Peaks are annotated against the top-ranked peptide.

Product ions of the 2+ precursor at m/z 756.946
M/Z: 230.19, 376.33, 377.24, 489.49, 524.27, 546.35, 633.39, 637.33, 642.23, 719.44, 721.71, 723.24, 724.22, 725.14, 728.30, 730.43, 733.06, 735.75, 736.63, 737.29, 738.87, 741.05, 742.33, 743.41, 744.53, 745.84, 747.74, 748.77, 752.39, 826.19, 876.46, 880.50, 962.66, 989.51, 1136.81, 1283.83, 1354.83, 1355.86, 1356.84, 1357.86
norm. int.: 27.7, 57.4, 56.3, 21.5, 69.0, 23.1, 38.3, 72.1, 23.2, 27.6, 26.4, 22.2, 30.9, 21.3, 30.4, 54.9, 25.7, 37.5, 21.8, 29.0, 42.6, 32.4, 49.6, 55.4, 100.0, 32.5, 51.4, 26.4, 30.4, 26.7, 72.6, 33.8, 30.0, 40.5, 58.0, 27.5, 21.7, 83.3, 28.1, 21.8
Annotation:
ion	m/z
y1	376.33
y2	546.35
y3	633.39
y5	876.46
y6	989.51
y7	1136.81
b2	524.27
b3	637.33
b4	752.39
b5	880.50
precursor-H2O++	747.74
Putative peptide: [+229.1629]-FFIDQSK[+42.0106]K[+229.1629] (0.99)
PTMs: a TMT 6/10/11-plex tag on the N-terminus, acetylation on K7 and a TMT 6/10/11-plex tag on K8
Molecular formula: C66[13C]8H115N13[15N]2O18
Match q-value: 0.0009
Protein match: Heat shock protein 75 kDa, mitochondrial (TRAP1, Q12931)
Protein positions: 425-432
Precursor neutral mass: 1511.877 Da
Order not shown by the fragments: none

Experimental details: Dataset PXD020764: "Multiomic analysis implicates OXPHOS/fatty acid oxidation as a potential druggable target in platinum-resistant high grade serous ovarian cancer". Organism(s): Homo sapiens. Cell lysates digested, acetyl-lysine peptides enriched with an antibody, TMT-10plex labelled with a pooled bridge channel, analysed by LC-MS/MS on an Orbitrap Fusion. Protease used: trypsin. Fragment spectra were generated by CID and measured on Orbitrap Fusion. Expect fragment mass errors of up to 0.5 m/z.